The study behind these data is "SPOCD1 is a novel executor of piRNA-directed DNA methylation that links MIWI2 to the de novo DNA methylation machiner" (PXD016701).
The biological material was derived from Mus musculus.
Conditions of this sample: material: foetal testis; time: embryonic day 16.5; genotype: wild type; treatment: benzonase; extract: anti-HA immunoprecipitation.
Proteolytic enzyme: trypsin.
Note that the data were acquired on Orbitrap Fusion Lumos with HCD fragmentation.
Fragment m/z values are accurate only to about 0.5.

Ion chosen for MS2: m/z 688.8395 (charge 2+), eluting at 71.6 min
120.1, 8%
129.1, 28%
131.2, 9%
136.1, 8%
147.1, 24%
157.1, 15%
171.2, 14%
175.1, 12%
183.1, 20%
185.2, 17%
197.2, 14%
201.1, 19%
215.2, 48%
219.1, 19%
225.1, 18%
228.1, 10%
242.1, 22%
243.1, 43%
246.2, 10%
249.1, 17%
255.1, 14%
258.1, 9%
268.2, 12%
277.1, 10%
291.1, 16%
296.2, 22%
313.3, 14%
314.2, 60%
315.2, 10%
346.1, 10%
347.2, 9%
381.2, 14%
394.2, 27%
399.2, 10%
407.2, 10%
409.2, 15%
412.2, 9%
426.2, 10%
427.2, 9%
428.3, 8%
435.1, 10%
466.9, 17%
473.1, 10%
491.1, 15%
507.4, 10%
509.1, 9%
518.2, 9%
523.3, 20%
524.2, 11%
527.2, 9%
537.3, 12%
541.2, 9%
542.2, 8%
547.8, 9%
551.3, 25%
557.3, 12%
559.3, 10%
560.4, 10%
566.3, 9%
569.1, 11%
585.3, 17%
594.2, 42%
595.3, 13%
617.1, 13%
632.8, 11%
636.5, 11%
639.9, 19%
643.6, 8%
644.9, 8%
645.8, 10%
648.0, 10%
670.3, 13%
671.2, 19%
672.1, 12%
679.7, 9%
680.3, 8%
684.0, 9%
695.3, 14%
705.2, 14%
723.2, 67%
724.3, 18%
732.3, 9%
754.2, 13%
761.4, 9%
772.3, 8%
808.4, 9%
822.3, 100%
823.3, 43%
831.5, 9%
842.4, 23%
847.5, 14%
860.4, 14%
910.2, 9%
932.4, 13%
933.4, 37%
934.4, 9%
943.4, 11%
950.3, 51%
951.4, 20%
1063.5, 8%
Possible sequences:
#1 ELALQVEAEC[+57.0215]SK (confident, 99%)
Calculated monoisotopic mass: 1375.6653 Da
Intensity explained: 46%
Backbone bonds with an ion: 8 of 11
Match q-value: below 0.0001
Source protein: RNA helicase (Ddx43, D3Z6P9)
Protein's organism: Mus musculus
Observed mass: 1375.664 Da
Order not shown by the fragments: E1-L2, A8-E9, C10-S11
Annotated peaks: 129.1 (y1-H2O); 147.1 (y1); 215.2 (a2); 225.1 (b2-H2O); 243.1 (b2); 296.2 (b3-H2O); 314.2 (b3); 394.2 (y3); 399.2 (a4); 409.2 (b4-H2O); 427.2 (b4); 523.3 (y4 or y9-H2O(2+)); 537.3 (b5-H2O); 594.2 (y5); 595.3 (y5 M+1); 705.2 (y6-H2O); 723.2 (y6); 724.3 (y6 M+1); 822.3 (y7); 823.3 (y7 M+1); 932.4 (y8-H2O); 933.4 (y8-NH3); 934.4 (y8-NH3 M+1); 950.3 (y8); 951.4 (y8 M+1); 1063.5 (y9)